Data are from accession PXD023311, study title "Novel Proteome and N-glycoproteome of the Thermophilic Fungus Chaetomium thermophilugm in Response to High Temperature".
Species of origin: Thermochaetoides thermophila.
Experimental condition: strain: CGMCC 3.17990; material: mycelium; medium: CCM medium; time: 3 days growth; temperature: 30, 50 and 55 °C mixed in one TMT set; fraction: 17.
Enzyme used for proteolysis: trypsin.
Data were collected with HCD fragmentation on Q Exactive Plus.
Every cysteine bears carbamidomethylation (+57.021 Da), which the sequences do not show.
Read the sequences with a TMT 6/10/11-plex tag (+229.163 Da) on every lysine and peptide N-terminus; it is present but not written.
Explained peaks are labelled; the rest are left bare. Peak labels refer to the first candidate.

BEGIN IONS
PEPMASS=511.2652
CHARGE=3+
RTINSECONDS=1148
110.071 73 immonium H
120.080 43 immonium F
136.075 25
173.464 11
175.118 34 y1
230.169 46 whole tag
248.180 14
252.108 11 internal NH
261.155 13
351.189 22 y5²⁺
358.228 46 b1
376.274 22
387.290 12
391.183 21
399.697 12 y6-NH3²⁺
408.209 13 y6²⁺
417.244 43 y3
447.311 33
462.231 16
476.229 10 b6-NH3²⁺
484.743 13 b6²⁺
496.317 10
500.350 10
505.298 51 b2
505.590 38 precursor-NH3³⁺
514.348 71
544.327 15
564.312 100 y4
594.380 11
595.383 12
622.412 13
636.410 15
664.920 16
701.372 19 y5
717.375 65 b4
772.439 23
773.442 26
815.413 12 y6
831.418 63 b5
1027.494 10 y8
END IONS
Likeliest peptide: QFPDNHFLER
Confidence in the match: 0.99
Mods: only the fixed ones
Precursor error: -2.9 ppm
Matched intensity: 65%
Cleavages seen: 7 of 9
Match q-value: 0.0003
Species: Chaetomium thermophilum